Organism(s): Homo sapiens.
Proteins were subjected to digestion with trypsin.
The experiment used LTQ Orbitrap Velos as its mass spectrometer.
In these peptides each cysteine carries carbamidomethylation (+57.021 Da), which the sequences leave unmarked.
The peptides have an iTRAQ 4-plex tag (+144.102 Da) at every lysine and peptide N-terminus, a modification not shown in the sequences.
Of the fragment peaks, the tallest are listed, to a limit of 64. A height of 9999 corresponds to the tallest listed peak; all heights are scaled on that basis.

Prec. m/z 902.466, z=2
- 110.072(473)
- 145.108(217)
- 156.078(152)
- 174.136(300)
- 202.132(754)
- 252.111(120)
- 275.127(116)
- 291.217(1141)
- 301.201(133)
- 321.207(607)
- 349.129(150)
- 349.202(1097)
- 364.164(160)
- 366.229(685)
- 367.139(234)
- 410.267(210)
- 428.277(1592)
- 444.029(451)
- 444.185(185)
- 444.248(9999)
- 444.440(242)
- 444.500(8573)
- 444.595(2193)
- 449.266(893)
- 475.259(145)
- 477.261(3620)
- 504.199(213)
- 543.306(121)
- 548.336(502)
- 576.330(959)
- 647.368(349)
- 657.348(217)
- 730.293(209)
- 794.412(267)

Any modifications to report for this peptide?
No reportable modification.

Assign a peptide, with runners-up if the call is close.
GFQVAPEHHNDHK
Estimated probability: 99%
Close rivals: n/a

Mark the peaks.
291.217: y1; 428.277: y2; 543.306: y3; 657.348: y4; 794.412: y5; 202.132: b1; 349.202: b2; 477.261: b3; 576.330: b4; 647.368: b5; 410.267: y2-18; 174.136: a1; 321.207: a2; 449.266: a3; 548.336: a4; 364.164: internal PEH; 367.139: internal HND; 504.199: internal HHND; 730.293: internal PEHHND; 110.072: immonium H

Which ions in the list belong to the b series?
b1, b2, b3, b4 and b5.

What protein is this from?
Cytoplasmic aconitate hydratase (ACO1, P21399), residues 401 to 413.

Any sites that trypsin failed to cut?
No missed sites.